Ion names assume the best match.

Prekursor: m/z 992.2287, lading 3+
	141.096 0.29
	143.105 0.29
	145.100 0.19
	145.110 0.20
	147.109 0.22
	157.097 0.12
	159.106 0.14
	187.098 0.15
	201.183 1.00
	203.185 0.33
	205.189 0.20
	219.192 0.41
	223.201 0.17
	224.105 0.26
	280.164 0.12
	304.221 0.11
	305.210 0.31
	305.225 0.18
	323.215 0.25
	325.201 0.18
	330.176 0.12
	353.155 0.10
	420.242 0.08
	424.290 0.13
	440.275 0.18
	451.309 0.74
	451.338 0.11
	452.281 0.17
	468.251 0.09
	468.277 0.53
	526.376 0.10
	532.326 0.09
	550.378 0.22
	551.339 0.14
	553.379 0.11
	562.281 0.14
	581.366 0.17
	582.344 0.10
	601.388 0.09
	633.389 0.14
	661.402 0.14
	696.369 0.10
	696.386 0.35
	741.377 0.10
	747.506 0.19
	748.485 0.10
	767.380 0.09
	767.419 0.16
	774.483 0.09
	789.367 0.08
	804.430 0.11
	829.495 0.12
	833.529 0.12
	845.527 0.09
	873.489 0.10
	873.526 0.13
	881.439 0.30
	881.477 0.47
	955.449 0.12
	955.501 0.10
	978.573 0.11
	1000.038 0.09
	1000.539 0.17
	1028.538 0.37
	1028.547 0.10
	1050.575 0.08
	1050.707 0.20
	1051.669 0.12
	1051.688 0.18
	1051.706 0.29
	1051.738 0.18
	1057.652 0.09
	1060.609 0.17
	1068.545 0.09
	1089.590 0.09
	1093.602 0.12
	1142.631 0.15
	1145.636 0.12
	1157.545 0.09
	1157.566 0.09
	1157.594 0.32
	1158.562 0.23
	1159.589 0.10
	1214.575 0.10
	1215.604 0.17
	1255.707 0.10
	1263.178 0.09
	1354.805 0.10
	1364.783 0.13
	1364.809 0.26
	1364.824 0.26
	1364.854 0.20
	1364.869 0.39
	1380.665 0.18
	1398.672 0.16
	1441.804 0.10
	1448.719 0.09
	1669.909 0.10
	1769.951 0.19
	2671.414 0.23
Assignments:
ion	m/z
y1	451.309
b1	468.277
b5	881.477
b6	1028.538
b3	696.386
whole tag	305.210
y4	1051.706
y7	1364.824
b10-H2O	1380.665
a1	440.275
b2	581.366
a6	1000.539
b4	767.419
b10	1398.672
b7	1157.566
Plausible peptides:
1. (+304.21)-YIDANFEGPSLVPTDPAK(+304.21)K(+304.21)	very strong, 99%
Chemical formula: C115[13C]21H216N31[15N]3O39
Share of listed intensity explained: 24%
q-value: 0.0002
Stretches of unproven order: G8-S10, L11-V12, P13-D15, P16-K18

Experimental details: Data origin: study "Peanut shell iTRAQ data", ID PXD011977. Biological source: Arachis hypogaea. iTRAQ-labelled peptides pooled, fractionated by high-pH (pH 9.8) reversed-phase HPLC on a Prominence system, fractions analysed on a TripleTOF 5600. Sample conditions: run type: fraction series; material: shell; extract: high-pH reversed-phase peptide fraction; itraq channels: mixed treatment conditions. The proteins had been digested by trypsin. Note that the instrument was TripleTOF 5600.